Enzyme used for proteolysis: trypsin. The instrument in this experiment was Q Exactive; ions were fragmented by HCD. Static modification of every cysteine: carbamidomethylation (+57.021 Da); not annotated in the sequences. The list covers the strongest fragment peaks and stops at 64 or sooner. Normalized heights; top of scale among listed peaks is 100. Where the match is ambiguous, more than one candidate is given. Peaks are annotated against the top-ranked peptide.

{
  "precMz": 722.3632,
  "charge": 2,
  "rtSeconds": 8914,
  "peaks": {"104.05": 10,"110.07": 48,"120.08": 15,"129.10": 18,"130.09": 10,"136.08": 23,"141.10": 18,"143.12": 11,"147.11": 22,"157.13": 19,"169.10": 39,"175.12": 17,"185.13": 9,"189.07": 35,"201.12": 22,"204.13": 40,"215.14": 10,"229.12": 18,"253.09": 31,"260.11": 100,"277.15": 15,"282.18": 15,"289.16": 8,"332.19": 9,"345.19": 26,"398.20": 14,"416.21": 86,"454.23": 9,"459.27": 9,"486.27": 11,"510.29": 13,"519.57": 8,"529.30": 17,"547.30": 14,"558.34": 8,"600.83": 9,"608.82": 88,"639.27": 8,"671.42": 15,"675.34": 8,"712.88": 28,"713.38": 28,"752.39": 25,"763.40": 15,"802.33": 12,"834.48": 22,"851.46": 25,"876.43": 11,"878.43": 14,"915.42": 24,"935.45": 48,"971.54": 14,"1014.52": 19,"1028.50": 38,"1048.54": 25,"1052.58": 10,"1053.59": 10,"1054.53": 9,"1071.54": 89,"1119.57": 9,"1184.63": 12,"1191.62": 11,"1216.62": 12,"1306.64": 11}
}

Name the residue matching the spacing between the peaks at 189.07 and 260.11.
Difference 71.04, in line with alanine (A) (residue mass 71.04).

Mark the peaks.
  260.11 b3
  1071.54 y9
  189.07 b2
  851.46 y7
  752.39 y6
  136.08 imm(Y)
  147.11 y1
  1014.52 y8
  129.10 y1-H2O
  510.29 y4
  1184.63 y10
  130.09 y1-NH3
  104.05 imm(M)

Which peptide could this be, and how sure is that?
MGAIGYVNQSYIK
Conf.: high
Could also be: none found

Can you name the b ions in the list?
b2 and b3.

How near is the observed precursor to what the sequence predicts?
The theoretical value, m/z 722.3687, yields a relative error of -7.6 ppm.

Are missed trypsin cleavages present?
None.